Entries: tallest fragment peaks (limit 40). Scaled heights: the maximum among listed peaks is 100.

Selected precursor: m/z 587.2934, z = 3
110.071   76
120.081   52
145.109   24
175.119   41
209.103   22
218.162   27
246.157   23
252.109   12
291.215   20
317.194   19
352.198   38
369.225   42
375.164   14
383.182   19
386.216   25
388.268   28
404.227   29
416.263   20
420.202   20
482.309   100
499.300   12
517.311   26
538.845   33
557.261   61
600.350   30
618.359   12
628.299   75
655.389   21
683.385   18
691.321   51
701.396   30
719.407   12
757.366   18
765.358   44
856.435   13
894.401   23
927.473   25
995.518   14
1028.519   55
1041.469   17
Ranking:
* [iTRAQ4plex]-TGTITTFEHAHNMR [firm, 99%]
Chemical formula: C72[13C]3H118N23[15N]O23S
Taxon: Mus musculus
Observed mass: 1758.858 Da
Residues whose order the peaks leave open: G2-T3, N12-M13
Annotated peaks: 175.119 y1 | 420.202 y3 | 557.261 y4 | 628.299 y5 | 765.358 y6 | 383.182 y6²⁺ | 894.401 y7 | 1041.469 y8 | 246.157 b1 | 404.227 b3 | 517.311 b4 | 618.359 b5 | 719.407 b6 | 995.518 b8 | 386.216 b3-H2O | 499.300 b4-H2O | 600.350 b5-H2O | 701.396 b6-H2O | 218.162 a1 | 209.103 int HA | 252.109 int HN | 110.071 H immonium | 120.081 F immonium | 145.109 intact tag

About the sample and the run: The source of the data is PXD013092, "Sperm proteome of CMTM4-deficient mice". Species: Mus musculus. Sample details: material: sperm; itraq mix: Cmtm4 knockout and wild type. Protease: trypsin. The instrument used was Q Exactive.